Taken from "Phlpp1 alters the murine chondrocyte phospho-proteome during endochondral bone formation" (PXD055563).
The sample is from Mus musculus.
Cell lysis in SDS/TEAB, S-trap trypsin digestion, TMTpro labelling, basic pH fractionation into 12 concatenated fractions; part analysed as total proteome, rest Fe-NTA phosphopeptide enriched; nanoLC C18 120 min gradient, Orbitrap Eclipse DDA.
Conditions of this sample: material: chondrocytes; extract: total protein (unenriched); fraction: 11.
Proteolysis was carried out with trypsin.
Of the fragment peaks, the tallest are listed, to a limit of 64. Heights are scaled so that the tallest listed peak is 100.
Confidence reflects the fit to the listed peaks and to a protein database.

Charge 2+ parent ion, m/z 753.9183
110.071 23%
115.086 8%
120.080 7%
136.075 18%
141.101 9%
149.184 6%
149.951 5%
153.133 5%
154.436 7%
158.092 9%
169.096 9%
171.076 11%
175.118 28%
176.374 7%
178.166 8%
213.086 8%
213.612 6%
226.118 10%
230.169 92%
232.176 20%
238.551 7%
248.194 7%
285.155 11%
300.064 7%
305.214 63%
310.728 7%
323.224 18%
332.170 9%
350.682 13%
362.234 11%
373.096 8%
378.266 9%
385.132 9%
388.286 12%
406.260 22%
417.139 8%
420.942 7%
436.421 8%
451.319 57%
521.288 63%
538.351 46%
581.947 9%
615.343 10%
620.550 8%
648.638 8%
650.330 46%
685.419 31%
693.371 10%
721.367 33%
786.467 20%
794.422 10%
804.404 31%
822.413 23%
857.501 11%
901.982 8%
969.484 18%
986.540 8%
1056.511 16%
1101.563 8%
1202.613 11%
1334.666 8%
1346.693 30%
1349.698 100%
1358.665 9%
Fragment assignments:
ion	m/z
y1 +K(+304.21)	451.319
y2 +S	538.351
y3 +F	685.419
y4 +T	786.467
y5 +A	857.501
y6 +E	986.540
y7 +D	1101.563
b1 +(+304.21)-T	406.260
b2 +D	521.288
b3 +E	650.330
b4 +A	721.367
b5 +T	822.413
b6 +F	969.484
b7 +S	1056.511
b5-H2O	804.404
a1	378.266
a4	693.371
a5	794.422
imm(F)	120.080
cleaved tag	305.214
Call: (+304.21)-TDEATFSK(+304.21)
Chance of being right: 99%
Runners-up: -
Molecular formula: C54[13C]14H109N11[15N]4O22
Calculated mass: 1505.8223 Da
Intensity explained: 46%
Bond coverage: 7 of 7
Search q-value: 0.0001
Protein: Acylglycerol kinase, mitochondrial (Agk, Q9ESW4)
Neutral mass: 1505.822 Da